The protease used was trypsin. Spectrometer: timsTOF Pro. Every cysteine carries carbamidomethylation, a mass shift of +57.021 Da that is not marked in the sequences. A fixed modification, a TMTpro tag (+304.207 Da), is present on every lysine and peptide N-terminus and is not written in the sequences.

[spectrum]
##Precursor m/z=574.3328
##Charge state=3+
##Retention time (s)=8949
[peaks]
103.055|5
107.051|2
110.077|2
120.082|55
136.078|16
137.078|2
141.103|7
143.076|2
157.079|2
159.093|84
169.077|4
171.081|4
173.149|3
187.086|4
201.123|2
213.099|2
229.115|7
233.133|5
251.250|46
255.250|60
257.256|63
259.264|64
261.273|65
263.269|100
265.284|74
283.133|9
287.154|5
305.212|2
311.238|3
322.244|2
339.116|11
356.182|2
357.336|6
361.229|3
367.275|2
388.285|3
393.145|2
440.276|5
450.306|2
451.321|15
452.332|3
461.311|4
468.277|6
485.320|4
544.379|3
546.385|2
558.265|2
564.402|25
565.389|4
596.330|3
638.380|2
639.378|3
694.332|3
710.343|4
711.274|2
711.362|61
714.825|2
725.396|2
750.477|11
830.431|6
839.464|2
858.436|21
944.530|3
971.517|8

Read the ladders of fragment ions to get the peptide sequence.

Precursor record: m/z 574.3328 | charge 3+ | neutral mass 1719.977 Da.

y series, C-terminal end first, starting from the mass of water plus a proton (19.018):
y1 451.321: +432.303 = K(+304.21)
y2 564.402: +113.081 = L/I
y3 750.477: +186.075 = W
Intact peptide (MH+) less the final y ion: 970.51 = a gap (residues unknown)

Stepping through the b ions from the N-terminus, beginning from a proton (1.007):
b1 468.277: +467.270 = Y with the terminal +304.21
b2 596.330: +128.053 = Q
b3 711.362: +115.032 = D
b4 858.436: +147.074 = F
b5 971.517: +113.081 = L/I
From the last b ion to the whole peptide (MH+ - H2O): 731.46 = a gap (residues unknown)

It matches YQDFLWLK, which is 1719.985 Da by calculation. Note that the steps do not separate L from I.

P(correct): 99%
Fragment annotation:
451.321,y1
564.402,y2
750.477,y3
468.277,b1
596.330,b2
711.362,b3
858.436,b4
971.517,b5
694.332,b3-NH3
440.276,a1
830.431,a4
120.082,immonium F
136.078,immonium Y
159.093,immonium W
305.212,cleaved tag